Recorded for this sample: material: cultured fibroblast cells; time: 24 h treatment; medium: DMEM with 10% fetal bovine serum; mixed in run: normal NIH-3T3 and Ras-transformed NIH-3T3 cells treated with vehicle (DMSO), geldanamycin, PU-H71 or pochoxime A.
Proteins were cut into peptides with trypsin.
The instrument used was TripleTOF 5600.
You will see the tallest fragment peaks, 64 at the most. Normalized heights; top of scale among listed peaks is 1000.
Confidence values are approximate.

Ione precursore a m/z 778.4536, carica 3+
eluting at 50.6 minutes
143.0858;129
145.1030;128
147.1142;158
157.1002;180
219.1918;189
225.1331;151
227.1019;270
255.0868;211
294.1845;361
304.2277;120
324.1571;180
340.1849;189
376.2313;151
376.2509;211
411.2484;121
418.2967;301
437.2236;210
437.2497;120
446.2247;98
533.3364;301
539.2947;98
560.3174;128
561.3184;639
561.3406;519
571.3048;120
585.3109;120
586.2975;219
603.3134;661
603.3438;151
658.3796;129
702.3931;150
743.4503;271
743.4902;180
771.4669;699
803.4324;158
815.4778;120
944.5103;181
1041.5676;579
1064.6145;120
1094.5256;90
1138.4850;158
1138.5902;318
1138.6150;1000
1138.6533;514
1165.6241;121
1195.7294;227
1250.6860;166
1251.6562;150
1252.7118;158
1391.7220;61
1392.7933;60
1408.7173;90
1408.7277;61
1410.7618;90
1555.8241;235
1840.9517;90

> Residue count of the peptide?
19 amino acid residues.

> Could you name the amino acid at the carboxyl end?
Residue: arginine (R).

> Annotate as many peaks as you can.
y5 603.31
y6 702.39
y7 815.48
y8 944.51
y9 1041.57
y10 1138.62
b1 376.25
b3 561.34
b4 658.38
b5 771.47
b9 1195.73
y5-H2O 585.31
y5-NH3 586.30
a3 533.34
int PE 227.10
int PEL 340.18

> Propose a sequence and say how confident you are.
[iTRAQ8plex]-AGQPLPLTLPPELVPPSFR
Match confidence: firm